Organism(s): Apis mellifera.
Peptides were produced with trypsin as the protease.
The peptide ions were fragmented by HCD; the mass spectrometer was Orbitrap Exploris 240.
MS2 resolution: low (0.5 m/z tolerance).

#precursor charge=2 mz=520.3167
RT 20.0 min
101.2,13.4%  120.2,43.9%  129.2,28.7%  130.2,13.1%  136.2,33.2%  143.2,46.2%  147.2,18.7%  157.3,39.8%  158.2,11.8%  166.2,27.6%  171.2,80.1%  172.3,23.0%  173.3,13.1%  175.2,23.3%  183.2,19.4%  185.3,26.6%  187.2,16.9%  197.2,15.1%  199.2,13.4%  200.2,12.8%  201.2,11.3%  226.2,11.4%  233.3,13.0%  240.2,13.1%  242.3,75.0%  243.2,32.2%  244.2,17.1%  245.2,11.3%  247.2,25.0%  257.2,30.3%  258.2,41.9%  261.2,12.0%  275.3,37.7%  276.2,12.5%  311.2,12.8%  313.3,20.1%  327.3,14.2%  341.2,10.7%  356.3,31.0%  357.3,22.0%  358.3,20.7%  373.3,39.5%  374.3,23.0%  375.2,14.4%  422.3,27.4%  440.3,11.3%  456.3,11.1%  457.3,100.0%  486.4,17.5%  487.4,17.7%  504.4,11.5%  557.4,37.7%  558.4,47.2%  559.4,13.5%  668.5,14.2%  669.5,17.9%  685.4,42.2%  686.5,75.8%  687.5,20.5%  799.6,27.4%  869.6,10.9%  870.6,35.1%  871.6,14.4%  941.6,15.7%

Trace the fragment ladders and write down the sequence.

In neutral form, the 2+ precursor at m/z 520.3167 has a mass of 1038.619 Da.

y ladder from the C-terminus, baseline water + proton = 19.018:
y1 175.2: +156.2 = R
y3 373.3: +198.1 = a gap, perhaps P + T, or V + V
y4 486.4: +113.1 = L/I
y5 557.4: +71.0 = A
y6 685.4: +128.0 = K/Q
y8 869.6: +184.2 = a gap, perhaps A + L/I, or P + S
Last y ion to whole peptide (MH+): 170.0 = a gap, perhaps A + V, or G + L/I

b fragments, read from the N-terminus, starting with one proton (1.007):
b2 171.2: +170.2 = a gap, perhaps A + V, or G + L/I
b3 242.3: +71.1 = A

b 242.3 plus y 685.4 differs from the neutral mass plus two protons by 112.9 = L/I

Together the steps give [gap 170.2]AL(K/Q)AL[gap 198.1]R, with each open stretch written as its mass. Leu and Ile weigh the same, so both are written L.

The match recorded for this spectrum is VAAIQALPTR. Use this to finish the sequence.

170.2 = VA (calculated 170.106)
198.1 = PT (calculated 198.100)
Whole peptide: calculated 1038.619 Da, measured 1038.619.

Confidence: firm
What each peak is: a2+ at 143.2, y1-H2O+ at 157.3, b2+ at 171.2, y1+ at 175.2, b3+ at 242.3, a4+ at 327.3, y3-NH3+ at 356.3, y3+ at 373.3, y4+ at 486.4, y5+ at 557.4, y6-NH3+ at 668.5, y6+ at 685.4, y8+ at 869.6